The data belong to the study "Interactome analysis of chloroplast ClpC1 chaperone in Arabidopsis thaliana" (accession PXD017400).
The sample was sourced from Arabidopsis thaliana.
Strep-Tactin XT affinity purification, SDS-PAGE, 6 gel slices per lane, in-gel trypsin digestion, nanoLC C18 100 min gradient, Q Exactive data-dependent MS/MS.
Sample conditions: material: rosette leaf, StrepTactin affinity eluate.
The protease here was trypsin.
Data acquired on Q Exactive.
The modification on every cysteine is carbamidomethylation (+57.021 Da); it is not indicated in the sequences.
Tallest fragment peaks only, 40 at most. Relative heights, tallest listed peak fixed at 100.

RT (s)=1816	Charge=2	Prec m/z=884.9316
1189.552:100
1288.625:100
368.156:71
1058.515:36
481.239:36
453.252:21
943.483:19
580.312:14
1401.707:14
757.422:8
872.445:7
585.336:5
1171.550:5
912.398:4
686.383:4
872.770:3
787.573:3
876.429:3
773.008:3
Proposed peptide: [-17.0265]-QAGGAIVMDADATSTLHK - 99%
Intensity explained: 93%; Bond coverage: 9 of 17; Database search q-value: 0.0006; Measured neutral mass: 1767.849 Da
Interpreted peaks: 368.156 (b5) | 481.239 (b6) | 580.312 (b7) | 585.336 (y5) | 686.383 (y6) | 757.422 (y7) | 872.445 (y8) | 876.429 (parent-NH3^2) | 943.483 (y9) | 1058.515 (y10) | 1171.550 (y11-H2O) | 1189.552 (y11) | 1288.625 (y12) | 1401.707 (y13)